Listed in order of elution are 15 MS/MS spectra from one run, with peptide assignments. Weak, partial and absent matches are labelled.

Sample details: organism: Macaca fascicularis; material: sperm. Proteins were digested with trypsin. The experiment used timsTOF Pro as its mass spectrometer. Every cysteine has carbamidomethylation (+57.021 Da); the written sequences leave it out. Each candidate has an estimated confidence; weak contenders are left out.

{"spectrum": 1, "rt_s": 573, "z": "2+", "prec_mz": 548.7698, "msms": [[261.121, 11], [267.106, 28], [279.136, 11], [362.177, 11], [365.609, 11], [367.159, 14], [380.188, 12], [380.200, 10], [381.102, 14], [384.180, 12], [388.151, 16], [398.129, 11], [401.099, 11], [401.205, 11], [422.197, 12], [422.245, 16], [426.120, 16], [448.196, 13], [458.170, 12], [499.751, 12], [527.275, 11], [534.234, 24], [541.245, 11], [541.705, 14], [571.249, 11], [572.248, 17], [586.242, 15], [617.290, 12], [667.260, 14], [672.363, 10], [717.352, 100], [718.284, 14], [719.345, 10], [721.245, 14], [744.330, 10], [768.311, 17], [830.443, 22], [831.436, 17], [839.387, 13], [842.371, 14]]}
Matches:
* EHIPEACLK	strong, 90%
Precursor mass error: -12.1 ppm | Backbone bonds with an ion: 2 of 8 | Measured neutral mass: 1095.525 Da
Peak labels:
mz,ion
267.106,b2
362.177,b3-18
380.188,b3
458.170,internal-PEAC
717.352,y6
830.443,y7

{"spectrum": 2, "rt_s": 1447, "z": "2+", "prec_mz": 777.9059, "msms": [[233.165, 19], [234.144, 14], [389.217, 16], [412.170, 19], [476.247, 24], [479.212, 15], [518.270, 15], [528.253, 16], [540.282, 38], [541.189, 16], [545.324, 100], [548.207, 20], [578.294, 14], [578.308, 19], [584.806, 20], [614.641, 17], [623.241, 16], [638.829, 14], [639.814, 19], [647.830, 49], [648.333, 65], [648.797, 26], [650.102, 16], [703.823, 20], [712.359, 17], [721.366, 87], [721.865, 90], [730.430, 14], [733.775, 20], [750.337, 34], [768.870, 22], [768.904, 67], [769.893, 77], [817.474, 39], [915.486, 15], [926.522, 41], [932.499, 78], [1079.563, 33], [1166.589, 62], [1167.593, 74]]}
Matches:
* IFQSFDSGKPLTSK	very strong, 99%
Precursor mass error: -7.5 ppm | Backbone bonds with an ion: 9 of 13 | Measured neutral mass: 1553.797 Da
Peak labels:
mz,ion
233.165,a2
234.144,y2
389.217,b3
476.247,b4
540.282,y10^2
545.324,y5
638.829,y12-18^2
647.830,y12^2
648.333,y12^2 M+1
712.359,y13-18^2
721.366,y13^2
721.865,y13^2 M+1
730.430,y7
768.904,precursor-18^2
817.474,y8
915.486,y9-17
932.499,y9
1079.563,y10
1166.589,y11
1167.593,y11 M+1

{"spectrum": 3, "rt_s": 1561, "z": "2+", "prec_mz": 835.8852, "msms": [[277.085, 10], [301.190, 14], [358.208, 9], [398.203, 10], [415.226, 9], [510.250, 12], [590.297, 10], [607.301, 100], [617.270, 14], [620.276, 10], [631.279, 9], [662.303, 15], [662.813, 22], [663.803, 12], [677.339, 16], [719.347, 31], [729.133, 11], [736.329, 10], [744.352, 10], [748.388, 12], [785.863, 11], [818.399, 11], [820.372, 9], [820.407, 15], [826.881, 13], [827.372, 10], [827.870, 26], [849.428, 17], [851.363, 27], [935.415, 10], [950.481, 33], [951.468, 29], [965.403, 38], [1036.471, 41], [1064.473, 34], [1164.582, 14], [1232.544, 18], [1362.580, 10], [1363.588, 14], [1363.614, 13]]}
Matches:
* RTEYWDNVPAEYK	strong, 90%
Precursor mass error: -10.6 ppm | Backbone bonds with an ion: 6 of 12 | Measured neutral mass: 1669.756 Da
Peak labels:
mz,ion
510.250,y4
607.301,y5
736.329,b5
820.407,y7
826.881,precursor-18^2
827.372,precursor-17^2
851.363,b6
965.403,b7
1036.471,a8
1064.473,b8
1232.544,b10
Probable second peptide in the scan: VFVCGGVTTASDVQTK [z=2] - b6 620.276, y6 677.339, b7 719.347, y8 849.428

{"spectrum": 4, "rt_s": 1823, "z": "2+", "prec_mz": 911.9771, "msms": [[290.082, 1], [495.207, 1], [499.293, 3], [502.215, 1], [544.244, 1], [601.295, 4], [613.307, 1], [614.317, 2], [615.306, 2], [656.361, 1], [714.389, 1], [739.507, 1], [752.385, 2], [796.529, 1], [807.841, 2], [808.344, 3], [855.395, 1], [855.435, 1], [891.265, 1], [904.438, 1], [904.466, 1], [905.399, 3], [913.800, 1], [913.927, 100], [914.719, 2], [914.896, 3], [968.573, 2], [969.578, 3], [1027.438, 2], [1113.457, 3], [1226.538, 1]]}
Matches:
* (-17.03)-QLSSNVQDGDRPLGILK	weak, 60%
* something else	weak, 40%
Measured neutral mass: 1821.940 Da
Peak labels:
mz,ion
796.529,y7
855.395,b8
968.573,y9
1027.438,b10

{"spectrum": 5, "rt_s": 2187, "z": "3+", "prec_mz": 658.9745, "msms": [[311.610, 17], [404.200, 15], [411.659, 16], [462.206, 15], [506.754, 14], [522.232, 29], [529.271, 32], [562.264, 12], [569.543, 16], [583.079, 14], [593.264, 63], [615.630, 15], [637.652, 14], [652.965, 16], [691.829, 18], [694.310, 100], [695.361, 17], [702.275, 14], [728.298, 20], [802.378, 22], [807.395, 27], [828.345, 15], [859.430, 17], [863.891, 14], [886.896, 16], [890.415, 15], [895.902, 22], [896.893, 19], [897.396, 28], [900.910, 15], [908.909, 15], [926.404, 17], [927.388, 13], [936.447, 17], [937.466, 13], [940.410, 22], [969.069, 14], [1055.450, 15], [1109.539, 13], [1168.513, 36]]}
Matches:
* IASEMAHEAVELTAAEM(+15.99)R	strong, 90%
Precursor mass error: -8.6 ppm | Backbone bonds with an ion: 8 of 17 | Measured neutral mass: 1973.902 Da
Peak labels:
mz,ion
404.200,y7^2
522.232,y4
529.271,y5-64
593.264,y5
652.965,precursor-18^3
691.829,b13^2
694.310,y6
807.395,y7
886.896,y16-18^2
895.902,y16^2
900.910,b17^2
936.447,y8
940.410,b9
1168.513,b11

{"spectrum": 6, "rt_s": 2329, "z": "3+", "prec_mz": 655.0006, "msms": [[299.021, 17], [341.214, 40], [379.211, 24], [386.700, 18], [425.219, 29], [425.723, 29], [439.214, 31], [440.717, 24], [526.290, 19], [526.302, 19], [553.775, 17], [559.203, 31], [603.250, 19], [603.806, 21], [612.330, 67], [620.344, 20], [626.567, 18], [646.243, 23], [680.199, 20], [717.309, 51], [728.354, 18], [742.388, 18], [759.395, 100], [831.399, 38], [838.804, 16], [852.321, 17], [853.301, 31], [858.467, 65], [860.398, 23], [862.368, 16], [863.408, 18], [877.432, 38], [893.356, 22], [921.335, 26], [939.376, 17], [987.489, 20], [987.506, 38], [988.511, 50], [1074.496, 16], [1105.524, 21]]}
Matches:
* IQIHQPCVEVFSPSPPK	strong, 90%
Precursor mass error: -11.9 ppm | Backbone bonds with an ion: 7 of 16 | Measured neutral mass: 1961.980 Da
Peak labels:
mz,ion
341.214,y3
439.214,b7^2
612.330,y6
620.344,b5
759.395,y7
858.467,y8
860.398,b7-17
877.432,b7
987.506,y9
1105.524,b9

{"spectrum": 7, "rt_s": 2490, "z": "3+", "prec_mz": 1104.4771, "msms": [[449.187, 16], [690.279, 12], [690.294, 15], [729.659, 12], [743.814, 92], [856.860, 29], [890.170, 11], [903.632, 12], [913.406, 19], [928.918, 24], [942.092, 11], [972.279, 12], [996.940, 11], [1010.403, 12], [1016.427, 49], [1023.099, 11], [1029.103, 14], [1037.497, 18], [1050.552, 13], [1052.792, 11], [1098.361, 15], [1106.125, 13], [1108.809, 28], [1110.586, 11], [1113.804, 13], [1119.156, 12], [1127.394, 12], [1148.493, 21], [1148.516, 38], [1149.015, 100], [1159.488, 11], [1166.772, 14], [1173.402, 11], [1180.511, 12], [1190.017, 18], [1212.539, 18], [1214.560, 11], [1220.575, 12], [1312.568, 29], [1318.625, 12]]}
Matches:
* DIDPSCQSLPVDEQQIPAEQQENPSGNCR	weak, 60%
* something else	weak, 40%
Measured neutral mass: 3310.409 Da
Peak labels:
mz,ion
449.187,y3
690.294,y6
743.814,y13^2
1016.427,b9
1148.516,y20^2
1149.015,y20^2 M+1
1212.539,b11

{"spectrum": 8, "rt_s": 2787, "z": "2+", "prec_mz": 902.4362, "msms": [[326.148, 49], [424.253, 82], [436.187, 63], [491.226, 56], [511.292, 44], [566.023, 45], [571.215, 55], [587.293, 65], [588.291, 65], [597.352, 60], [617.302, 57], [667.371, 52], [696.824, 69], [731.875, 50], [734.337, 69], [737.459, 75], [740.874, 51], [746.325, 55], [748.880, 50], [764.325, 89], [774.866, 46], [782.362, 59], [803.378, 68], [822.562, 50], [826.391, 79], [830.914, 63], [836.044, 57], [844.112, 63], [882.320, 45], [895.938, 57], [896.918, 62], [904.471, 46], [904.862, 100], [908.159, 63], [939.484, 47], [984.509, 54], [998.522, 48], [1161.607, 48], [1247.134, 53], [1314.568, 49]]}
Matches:
* SGYQMEKDELLSYIK	weak, 60%
* something else	weak, 40%
Measured neutral mass: 1802.858 Da
Peak labels:
mz,ion
424.253,y7-18^2
436.187,b4
748.880,y12^2
764.325,b13-17^2

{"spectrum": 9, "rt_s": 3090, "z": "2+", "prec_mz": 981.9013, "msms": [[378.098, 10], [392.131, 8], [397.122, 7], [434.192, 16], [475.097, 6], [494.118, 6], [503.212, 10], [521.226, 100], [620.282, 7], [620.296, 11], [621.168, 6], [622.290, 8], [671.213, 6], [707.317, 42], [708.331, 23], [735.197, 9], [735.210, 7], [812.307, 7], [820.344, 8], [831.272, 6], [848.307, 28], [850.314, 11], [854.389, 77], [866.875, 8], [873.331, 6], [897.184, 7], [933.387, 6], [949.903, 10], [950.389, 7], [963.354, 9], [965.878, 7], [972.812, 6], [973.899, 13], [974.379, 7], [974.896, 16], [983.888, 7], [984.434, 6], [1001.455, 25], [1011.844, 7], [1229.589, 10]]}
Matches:
* DDM(+15.99)DQNLNFFSVSSDGR	very strong, 99%
Precursor mass error: -9.2 ppm | Backbone bonds with an ion: 11 of 16 | Measured neutral mass: 1961.788 Da
Peak labels:
mz,ion
378.098,b3
434.192,y4
503.212,y5-18
521.226,y5
620.296,y6
621.168,b5
707.317,y7
735.210,b6
831.272,b7-17
848.307,b7
854.389,y8
866.875,y15^2
949.903,precursor-64^2
984.434,y9-17
1001.455,y9

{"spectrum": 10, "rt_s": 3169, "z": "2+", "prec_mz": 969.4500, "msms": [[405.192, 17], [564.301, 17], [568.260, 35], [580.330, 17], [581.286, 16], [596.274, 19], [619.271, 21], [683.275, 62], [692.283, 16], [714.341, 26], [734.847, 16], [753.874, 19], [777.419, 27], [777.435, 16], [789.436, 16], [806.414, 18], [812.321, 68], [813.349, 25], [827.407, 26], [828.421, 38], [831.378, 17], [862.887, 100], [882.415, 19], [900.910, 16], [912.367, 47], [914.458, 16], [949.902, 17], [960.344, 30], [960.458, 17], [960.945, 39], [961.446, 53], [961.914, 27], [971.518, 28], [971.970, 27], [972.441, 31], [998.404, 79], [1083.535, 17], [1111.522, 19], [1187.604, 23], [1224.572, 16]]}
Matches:
* TIVGNNDLLWEDYEEK	strong, 90%
Precursor mass error: -10.3 ppm | Backbone bonds with an ion: 7 of 15 | Measured neutral mass: 1936.885 Da
Peak labels:
mz,ion
405.192,y3
568.260,y4
683.275,y5
714.341,b7
812.321,y6
827.407,b8
960.458,precursor-18^2
960.945,precursor-17^2
961.446,precursor-17^2 M+1
998.404,y7
1224.572,y9

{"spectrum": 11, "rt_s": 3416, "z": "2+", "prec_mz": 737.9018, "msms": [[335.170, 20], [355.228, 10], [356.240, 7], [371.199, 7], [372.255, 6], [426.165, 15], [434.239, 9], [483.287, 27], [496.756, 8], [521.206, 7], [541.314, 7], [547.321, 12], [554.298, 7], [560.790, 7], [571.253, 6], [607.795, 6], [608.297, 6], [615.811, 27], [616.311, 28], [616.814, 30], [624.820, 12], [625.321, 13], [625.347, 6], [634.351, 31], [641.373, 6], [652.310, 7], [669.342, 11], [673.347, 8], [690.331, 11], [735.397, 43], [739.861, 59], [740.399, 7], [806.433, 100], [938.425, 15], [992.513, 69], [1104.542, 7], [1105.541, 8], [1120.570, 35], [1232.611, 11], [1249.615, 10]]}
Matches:
* ILQQWATSLVGMK	very strong, 99%
Precursor mass error: -8.4 ppm | Backbone bonds with an ion: 9 of 12 | Measured neutral mass: 1473.789 Da
Peak labels:
mz,ion
335.170,y3
355.228,b3
434.239,y4
483.287,b4
496.756,y9^2
547.321,y5
560.790,y10^2
615.811,y11-18^2
616.311,y11-17^2
616.814,y11-17^2 M+1
624.820,y11^2
625.321,y11^2 M+1
634.351,y6
735.397,y7
740.399,b6
806.433,y8
992.513,y9
1120.570,y10

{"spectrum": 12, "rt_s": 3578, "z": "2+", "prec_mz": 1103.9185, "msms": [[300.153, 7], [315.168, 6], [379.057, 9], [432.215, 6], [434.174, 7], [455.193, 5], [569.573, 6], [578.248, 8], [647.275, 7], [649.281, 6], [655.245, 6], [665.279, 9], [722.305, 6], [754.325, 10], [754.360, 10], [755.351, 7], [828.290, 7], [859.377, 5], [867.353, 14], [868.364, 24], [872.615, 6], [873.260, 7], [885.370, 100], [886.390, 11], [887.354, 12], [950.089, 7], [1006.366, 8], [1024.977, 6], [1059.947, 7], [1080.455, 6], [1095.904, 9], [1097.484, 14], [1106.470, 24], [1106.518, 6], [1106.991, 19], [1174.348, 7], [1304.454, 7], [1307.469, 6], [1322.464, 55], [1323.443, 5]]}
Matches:
* MYGSFDALPPCCCDTNEGL	weak, 60%
* something else	weak, 40%
Measured neutral mass: 2205.822 Da
Peak labels:
mz,ion
300.153,y3-18
432.215,y4
455.193,internal-YGSF
885.370,b8
1304.454,y11-18
1322.464,y11

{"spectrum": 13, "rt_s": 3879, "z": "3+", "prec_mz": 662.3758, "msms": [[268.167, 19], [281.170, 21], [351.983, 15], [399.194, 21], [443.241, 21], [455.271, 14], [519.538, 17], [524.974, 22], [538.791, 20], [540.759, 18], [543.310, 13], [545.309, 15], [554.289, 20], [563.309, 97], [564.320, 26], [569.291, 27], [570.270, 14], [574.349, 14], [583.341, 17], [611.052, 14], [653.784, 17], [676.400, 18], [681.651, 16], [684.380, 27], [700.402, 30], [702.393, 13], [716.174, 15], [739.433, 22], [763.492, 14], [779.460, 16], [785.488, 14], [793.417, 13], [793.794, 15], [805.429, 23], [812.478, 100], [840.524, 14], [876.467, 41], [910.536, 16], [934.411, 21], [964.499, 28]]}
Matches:
* KLSEIQIPISAELPAFTK	strong, 90%
Precursor mass error: -9.5 ppm | Backbone bonds with an ion: 6 of 17 | Measured neutral mass: 1984.106 Da
Peak labels:
mz,ion
443.241,internal-LSEI
455.271,b8^2
538.791,y10^2
545.309,y5-18
563.309,y5
676.400,y6
805.429,y7
812.478,b7
876.467,y8

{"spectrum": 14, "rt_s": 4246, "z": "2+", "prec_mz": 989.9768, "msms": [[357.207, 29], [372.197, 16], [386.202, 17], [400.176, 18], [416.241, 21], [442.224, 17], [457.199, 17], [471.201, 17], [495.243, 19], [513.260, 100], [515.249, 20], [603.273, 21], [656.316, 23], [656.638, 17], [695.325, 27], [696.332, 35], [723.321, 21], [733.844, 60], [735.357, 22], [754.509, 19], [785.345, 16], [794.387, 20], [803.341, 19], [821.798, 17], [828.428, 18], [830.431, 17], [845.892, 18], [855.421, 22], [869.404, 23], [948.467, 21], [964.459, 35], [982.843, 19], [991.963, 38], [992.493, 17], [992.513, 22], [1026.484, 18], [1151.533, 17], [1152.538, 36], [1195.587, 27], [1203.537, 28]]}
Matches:
* LEQAAPAFEDLVYGWNR	strong, 90%
Precursor mass error: -9.8 ppm | Backbone bonds with an ion: 5 of 16 | Measured neutral mass: 1977.939 Da
Peak labels:
mz,ion
400.176,internal-EQAA
442.224,b4
495.243,b5-18
513.260,b5
695.325,y5
733.844,y12^2
794.387,y6
828.428,b8
1151.533,y9

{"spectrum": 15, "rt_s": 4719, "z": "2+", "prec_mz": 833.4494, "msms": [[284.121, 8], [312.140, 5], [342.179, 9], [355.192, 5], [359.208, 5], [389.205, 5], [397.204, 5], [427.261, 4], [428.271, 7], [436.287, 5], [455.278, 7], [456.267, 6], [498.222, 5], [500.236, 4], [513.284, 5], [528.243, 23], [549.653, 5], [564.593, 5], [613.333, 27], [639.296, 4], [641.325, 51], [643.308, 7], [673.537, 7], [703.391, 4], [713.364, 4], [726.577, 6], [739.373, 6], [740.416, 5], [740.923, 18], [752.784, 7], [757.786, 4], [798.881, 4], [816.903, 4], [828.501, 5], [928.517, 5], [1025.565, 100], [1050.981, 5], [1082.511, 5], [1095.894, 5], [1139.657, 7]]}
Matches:
* GEPLMLPPPLELGFR	strong, 90%
Precursor mass error: -7.1 ppm | Backbone bonds with an ion: 6 of 14 | Measured neutral mass: 1664.884 Da
Peak labels:
mz,ion
284.121,b3
342.179,internal-PLM
397.204,b4
513.284,y9^2
528.243,b5
613.333,a6
641.325,b6
740.416,y13^2
928.517,y8
1025.565,y9